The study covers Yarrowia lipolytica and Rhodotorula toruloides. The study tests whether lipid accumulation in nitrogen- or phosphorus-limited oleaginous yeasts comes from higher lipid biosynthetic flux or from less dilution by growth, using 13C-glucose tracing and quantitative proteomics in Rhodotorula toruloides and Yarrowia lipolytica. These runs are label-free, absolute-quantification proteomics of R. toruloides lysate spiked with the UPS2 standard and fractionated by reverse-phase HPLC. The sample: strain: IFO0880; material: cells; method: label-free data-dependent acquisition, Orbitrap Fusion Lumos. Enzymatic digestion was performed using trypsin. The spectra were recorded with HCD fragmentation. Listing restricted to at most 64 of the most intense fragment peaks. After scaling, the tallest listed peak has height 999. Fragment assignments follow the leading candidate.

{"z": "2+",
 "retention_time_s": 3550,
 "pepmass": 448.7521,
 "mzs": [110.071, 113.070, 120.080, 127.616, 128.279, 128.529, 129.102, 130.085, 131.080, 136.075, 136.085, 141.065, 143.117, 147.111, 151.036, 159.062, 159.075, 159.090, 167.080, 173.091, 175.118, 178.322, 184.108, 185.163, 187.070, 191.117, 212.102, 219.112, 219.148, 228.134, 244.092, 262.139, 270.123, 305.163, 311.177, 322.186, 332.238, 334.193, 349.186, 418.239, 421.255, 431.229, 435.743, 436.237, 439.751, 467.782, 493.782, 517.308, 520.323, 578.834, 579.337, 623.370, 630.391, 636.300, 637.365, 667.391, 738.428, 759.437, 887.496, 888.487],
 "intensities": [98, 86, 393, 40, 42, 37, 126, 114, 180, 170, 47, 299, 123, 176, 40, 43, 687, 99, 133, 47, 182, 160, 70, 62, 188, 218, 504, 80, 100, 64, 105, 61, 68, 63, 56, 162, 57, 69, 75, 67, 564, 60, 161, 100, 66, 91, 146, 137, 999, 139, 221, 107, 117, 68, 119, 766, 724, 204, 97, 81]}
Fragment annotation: [(175.118, "y1 +R"), (322.186, "y2 +F"), (421.255, "y3 +V"), (520.323, "y4 +V"), (667.391, "y5 +F"), (738.428, "y6 +A"), (159.075, "b2 +GT"), (305.163, "y2-17"), (141.065, "b2-18"), (212.102, "b3-18"), (131.080, "a2"), (439.751, "parent-18^2"), (173.091, "int. TA"), (191.117, "int. AF-28"), (219.112, "int. AF"), (120.080, "immonium F")]
Rank 1: GTAFVVFR (prob. 0.99)
Elemental formula: C43H65N11O10
Error: -2.2 ppm
Cleavages seen: 6 of 7
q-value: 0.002